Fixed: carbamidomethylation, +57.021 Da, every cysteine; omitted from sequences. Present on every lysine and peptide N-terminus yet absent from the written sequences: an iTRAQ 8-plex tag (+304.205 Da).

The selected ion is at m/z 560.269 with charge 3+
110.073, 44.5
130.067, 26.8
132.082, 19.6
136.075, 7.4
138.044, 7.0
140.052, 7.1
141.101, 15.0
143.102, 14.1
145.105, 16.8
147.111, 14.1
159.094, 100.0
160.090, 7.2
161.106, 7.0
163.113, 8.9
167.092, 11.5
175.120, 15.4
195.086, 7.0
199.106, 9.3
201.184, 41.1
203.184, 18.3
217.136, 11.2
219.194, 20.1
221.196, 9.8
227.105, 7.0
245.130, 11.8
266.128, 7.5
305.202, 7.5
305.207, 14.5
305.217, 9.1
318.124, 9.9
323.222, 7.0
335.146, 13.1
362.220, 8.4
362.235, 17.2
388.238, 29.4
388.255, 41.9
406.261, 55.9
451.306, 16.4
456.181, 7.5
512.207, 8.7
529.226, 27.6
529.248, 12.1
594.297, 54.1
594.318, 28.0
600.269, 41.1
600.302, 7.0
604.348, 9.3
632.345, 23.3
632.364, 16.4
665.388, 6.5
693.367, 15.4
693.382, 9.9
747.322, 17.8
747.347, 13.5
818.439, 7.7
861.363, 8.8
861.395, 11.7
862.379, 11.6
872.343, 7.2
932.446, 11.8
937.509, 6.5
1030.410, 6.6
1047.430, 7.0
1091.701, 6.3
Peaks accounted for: 175.120 -> y_1 +R, 335.146 -> y_2 +C, 529.226 -> y_4 +GH, 600.269 -> y_5 +A, 747.347 -> y_6 +F, 861.363 -> y_7 +N, 406.261 -> b_1 +T, 632.364 -> b_3 +PE, 818.439 -> b_4 +W, 318.124 -> y_2-NH3, 512.207 -> y_4-NH3, 266.128 -> internal AGH, 110.073 -> imm. H, 159.094 -> imm. W
Possible peptides:
#1 TPEWNFAGHCR (99%)
Modified residues: only the fixed ones; Formula: C67[13C]7H107N22[15N]O20S; Calculated monoisotopic mass: 1677.7989 Da; Explained intensity: 34%; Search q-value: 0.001; Source protein: chitinase (Ahy_A09g041694, A0A445BDJ4); Protein's organism: Arachis hypogaea; Residues whose order the peaks leave open: P2-E3, G8-H9

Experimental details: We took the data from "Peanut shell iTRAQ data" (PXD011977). The analysed material came from Arachis hypogaea. Sample conditions: run type: fraction series; material: shell; extract: high-pH reversed-phase peptide fraction; itraq channels: mixed treatment conditions. Peptides were produced with trypsin as the protease. Source instrument: TripleTOF 5600.